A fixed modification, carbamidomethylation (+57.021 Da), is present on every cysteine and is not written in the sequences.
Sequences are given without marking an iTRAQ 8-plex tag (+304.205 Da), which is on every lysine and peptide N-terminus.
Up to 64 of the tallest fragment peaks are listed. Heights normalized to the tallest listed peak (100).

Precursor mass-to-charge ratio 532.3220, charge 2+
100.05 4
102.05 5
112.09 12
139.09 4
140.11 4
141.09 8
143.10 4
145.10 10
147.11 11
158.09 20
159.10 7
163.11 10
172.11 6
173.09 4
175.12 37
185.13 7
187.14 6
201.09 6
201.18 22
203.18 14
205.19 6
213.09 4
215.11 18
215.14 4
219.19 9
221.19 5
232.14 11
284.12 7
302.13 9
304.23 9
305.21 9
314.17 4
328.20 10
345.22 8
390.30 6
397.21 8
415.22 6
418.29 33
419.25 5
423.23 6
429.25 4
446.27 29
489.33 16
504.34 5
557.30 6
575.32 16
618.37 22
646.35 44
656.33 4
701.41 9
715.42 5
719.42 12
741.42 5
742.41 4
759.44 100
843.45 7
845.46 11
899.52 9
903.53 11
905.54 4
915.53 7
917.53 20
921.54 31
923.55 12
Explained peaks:
- y1, 175.12
- y2, 232.14
- y3, 345.22
- y4, 446.27
- y5, 575.32
- y6, 646.35
- b1, 418.29
- b2, 489.33
- b3, 618.37
- b4, 719.42
- y1-NH3, 158.09
- y2-NH3, 215.11
- y3-NH3, 328.20
- y4-NH3, 429.25
- y5-H2O, 557.30
- b4-H2O, 701.41
- a1, 390.30
- AET-H2O internal, 284.12
- AET internal, 302.13
- AETL internal, 415.22
- Imm-E, 102.05
- Imm-R-NH3, 112.09
Top hit: LAETLGR
Reliability: very high
Calculated monoisotopic mass: 1062.6340 Da
Precursor mass error: -4.3 ppm
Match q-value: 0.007
Protein match: LIM and senescent cell antigen-like-containing domain protein 1 (A0A8C2RUV2)
Location: 351-357
Taxon: Capra hircus
Observed mass: 1062.629 Da

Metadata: Source organism: Capra hircus. Enzyme: trypsin. The instrument in this experiment was Q Exactive HF.